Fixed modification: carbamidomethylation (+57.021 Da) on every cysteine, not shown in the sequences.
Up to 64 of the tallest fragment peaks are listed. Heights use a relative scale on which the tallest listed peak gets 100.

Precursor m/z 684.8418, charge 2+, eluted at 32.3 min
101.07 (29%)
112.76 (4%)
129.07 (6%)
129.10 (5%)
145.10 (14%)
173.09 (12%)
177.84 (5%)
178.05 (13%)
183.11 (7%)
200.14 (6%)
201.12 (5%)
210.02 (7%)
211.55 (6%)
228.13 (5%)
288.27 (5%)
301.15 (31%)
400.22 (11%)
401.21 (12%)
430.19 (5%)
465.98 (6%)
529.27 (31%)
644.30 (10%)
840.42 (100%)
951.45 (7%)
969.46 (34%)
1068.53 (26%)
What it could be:
1. TAQVEPVDGAPER	very strong
PTMs: none
Molecular formula: C57H93N17O22
Calculated monoisotopic mass: 1367.6681 Da
Matched intensity: 80%
Bond coverage: 7 of 12
Neutral mass: 1367.669 Da
Stretches of unproven order: T1-A2, P6-V7, G9-A10, P11-R13
Marked peaks: Imm-Q 101.07; int GA 129.07; a2 145.10; b2 173.09; b3 301.15; b4 400.22; y3 401.21; b5 529.27; y6 644.30; b8 840.42; b10-NH3 951.45; y9 969.46; y10 1068.53

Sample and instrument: Digestion was done with trypsin. Tandem mass spectra were obtained on Q Exactive by means of HCD fragmentation.